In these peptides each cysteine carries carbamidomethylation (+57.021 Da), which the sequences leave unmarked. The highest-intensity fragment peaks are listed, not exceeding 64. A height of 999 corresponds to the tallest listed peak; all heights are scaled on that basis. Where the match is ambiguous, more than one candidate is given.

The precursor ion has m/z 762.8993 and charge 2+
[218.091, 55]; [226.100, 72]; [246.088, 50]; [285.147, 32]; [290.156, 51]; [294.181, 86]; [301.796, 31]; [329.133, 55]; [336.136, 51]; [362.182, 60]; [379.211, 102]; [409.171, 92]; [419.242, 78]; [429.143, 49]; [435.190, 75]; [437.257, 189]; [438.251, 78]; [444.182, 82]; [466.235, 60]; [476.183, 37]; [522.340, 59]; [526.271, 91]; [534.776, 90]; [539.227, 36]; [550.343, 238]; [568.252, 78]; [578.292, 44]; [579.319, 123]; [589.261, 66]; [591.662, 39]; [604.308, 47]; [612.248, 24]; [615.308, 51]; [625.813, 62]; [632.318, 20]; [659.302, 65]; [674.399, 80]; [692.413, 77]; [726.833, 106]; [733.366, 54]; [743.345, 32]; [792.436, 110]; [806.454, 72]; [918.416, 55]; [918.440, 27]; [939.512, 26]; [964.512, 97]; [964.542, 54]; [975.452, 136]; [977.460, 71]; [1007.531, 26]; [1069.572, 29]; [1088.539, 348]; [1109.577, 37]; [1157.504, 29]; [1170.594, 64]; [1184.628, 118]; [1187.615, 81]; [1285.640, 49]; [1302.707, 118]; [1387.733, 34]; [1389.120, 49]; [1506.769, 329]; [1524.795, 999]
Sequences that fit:
- HSIVLGANFEYFK, high
Elemental formula: C73H105N17O19 | Monoisotopic mass: 1523.7773 Da | Precursor mass error: +4.4 ppm | Intensity explained: 47% | Measured neutral mass: 1523.784 Da | Order not shown by the fragments: S2-I3, A7-N8, F12-K13
Explained peaks:
ion	m/z
p	1524.795
y9	1088.539
b5	550.343
b4	437.257
y8	975.452
b8	792.436
b10-17^2+	526.271
b10^2+	534.776
y2	294.181
y10	1187.615
b4-18	419.242
y10-17	1170.594
a5	522.340
y5	733.366
y12	1387.733
y7	918.440
b9	939.512

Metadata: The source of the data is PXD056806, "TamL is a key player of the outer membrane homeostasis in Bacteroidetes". The analysed material came from Flavobacterium johnsoniae. Sample conditions: medium: CYE medium. The sample was digested using trypsin. Note that the instrument was timsTOF Pro.